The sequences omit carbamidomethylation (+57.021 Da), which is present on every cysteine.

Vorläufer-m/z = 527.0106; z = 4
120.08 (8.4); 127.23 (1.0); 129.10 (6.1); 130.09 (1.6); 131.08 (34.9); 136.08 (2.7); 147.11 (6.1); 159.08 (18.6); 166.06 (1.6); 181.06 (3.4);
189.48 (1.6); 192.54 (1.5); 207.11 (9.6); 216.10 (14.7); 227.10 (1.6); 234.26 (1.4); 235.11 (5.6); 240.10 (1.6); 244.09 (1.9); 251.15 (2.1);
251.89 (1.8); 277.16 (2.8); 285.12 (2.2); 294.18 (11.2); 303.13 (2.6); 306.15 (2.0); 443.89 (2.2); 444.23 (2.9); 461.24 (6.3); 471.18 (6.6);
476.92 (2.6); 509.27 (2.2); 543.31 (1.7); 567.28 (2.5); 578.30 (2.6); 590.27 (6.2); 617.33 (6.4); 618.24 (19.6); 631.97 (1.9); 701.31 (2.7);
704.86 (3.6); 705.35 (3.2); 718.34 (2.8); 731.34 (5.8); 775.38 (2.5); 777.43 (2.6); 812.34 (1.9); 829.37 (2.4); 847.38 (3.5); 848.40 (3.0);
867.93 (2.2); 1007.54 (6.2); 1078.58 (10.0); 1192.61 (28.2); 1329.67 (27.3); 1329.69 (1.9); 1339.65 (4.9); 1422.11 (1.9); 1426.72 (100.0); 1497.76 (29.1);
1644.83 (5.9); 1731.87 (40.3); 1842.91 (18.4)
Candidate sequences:
* SASQSFAPHNASFRPPEFK [confident]
Formula: C95H137N27O28
Theoretical neutral mass: 2104.0126 Da
Error: +0.3 ppm
Matched intensity: 77%
Bonds covered: 12 of 18
Protein's organism: Trichoplusia ni
Precursor neutral mass: 2104.013 Da
Order taken from the database: S1-A2, S3-Q4, S12-R14, P15-E17
Fragment matches: y12 at 1426.72; y15 at 1731.87; a2 at 131.08; y13 at 1497.76; y10 at 1192.61; y11 at 1329.67; b2 at 159.08; y16-17 at 1842.91; int SQ at 216.10; y2 at 294.18; y9 at 1078.58; int SF-28 at 207.11; imm F at 120.08; y5 at 617.33; y8 at 1007.54; y1 at 147.11; y1-18 at 129.10; y14 at 1644.83; int SF at 235.11; y12-18^2 at 704.86; y12-17^2 at 705.35; y2-17 at 277.16; int SQS at 303.13; int SQS-18 at 285.12; y1-17 at 130.09; int PE at 227.10

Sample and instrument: Species in the dataset: Spodoptera frugiperda and Trichoplusia ni. Sample conditions: strain: High Five; material: cells; extract: tryptic peptides, high pH reversed-phase prefractionated; method: MaxQuant Andromeda peak list, HCD FTMS. Proteolytic enzyme: trypsin. Fragments with a clear isotope pattern were recalculated as singly charged ions.